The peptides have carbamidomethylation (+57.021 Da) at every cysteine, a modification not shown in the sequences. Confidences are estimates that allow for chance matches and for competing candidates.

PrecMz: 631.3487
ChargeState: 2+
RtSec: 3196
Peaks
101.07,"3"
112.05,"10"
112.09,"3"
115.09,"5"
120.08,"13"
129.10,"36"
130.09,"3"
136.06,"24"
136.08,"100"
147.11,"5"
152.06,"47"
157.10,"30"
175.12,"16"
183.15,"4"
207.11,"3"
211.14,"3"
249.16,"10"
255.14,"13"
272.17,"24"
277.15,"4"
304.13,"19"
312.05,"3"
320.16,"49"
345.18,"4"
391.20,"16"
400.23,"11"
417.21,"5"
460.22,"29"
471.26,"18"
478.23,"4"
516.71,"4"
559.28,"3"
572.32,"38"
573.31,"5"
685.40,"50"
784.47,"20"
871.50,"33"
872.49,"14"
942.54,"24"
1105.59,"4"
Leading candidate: (+43.01)-LYASVLTAQPR (0.99)
Modifications: carbamylation on the N-terminus
Matched intensity: 74%
Bond coverage: 10 of 10
Residues the ladder does not order: none
Peak identities: 101.07 -> Q immonium | 112.09 -> R-NH3 immonium | 129.10 -> a_1 | 136.08 -> Y immonium | 157.10 -> b_1 | 175.12 -> y_1 | 255.14 -> y_2-NH3 | 272.17 -> y_2 | 320.16 -> b_2 | 391.20 -> b_3 | 400.23 -> y_3 | 460.22 -> b_4-H2O | 471.26 -> y_4 | 478.23 -> b_4 | 572.32 -> y_5 | 685.40 -> y_6 | 784.47 -> y_7 | 871.50 -> y_8 | 942.54 -> y_9 | 1105.59 -> y_10

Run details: The biological source of the sample is Homo sapiens. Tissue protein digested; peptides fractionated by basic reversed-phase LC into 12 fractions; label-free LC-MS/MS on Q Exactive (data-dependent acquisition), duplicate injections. The sample: material: lung tissue; clinical group: lung squamous cell carcinoma tumor; method: label-free LC-MS/MS, Q Exactive, basic reversed-phase fractionation; fraction: bRPLC fraction 05. Fragmentation = HCD.